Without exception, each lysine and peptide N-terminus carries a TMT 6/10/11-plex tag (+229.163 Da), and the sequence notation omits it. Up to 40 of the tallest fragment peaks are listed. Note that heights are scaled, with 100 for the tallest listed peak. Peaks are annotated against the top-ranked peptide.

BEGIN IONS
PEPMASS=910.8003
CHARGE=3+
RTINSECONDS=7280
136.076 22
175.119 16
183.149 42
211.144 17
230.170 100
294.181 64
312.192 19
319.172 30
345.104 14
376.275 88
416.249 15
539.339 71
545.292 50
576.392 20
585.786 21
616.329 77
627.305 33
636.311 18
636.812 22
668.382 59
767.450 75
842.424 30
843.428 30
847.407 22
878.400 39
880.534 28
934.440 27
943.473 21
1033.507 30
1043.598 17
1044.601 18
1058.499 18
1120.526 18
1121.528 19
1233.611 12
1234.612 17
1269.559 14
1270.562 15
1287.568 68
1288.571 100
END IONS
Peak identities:
y1: 175.119
cleaved tag: 230.170
y3: 319.172
b8++: 585.786
b9-H2O++: 627.305
b9++: 636.311
b9++ iso1: 636.812
b5: 847.407
y8: 878.400
b6: 934.440
b7: 1033.507
y10: 1120.526
y10 iso1: 1121.528
y11: 1233.611
y11 iso1: 1234.612
Best candidate: MLEEDSVHTLLIIEPFAEDSGR
Reliability: strong
Also possible: -
Calculated monoisotopic mass: 2729.3785 Da
Bond coverage: 10 of 21
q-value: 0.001
Observed mass: 2729.379 Da
Stretches of unproven order: M1-D5, I13-E14, P15-D19, S20-G21

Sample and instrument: Biological source: Drosophila melanogaster. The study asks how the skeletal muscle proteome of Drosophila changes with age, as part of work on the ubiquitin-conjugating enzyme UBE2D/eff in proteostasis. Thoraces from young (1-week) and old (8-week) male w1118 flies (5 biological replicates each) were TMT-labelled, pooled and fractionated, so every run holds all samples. Sample details: run type: fraction series; strain: w1118; material: thorax (skeletal muscle), male; mixed conditions: age 1 week and 8 weeks; fraction: 15. Proteins were digested with trypsin. The mass spectrometer used was Orbitrap Fusion, with HCD as the fragmentation method.